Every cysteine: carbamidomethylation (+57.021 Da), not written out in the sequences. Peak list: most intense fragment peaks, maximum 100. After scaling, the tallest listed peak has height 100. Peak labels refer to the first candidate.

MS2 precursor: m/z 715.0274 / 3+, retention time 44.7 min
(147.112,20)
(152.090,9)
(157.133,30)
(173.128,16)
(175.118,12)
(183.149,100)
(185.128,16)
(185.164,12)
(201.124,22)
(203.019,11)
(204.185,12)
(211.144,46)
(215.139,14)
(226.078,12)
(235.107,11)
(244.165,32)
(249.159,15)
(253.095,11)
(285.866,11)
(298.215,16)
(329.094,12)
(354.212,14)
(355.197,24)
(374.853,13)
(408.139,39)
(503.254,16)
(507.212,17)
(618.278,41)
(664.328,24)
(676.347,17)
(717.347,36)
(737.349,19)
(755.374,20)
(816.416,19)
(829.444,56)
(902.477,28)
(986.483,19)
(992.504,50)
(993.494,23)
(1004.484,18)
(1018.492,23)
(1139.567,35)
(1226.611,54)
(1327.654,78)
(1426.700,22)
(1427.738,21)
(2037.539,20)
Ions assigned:
y1	147.112
internal-VT-CO	173.128
a2	183.149
internal-VT	201.124
b2	211.144
internal-SF	235.107
y2	244.165
y3-H2O	354.212
y3-NH3	355.197
internal-YED	408.139
b4	503.254
b5	618.278
y11++	664.328
b6	717.347
b7	816.416
y7	829.444
b9-H2O	986.483
y8	992.504
b9	1004.484
y9	1139.567
y10	1226.611
y11	1327.654
y12	1426.700
Proposed peptides:
- PLYEDVVTSFYAEKEQPK, 99%
Modified residues: none
Monoisotopic mass: 2142.0521 Da
Precursor mass error: +3.9 ppm
Explained intensity: 67%
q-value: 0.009
Species: Pseudoramibacter alactolyticus
Cleavage: one end was not made by the enzyme

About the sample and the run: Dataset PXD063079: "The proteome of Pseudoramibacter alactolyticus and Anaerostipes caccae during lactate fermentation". Species in the dataset: Anaerostipes caccae and Pseudoramibacter alactolyticus. Protease: trypsin. Note that the data were acquired on Q Exactive with HCD fragmentation.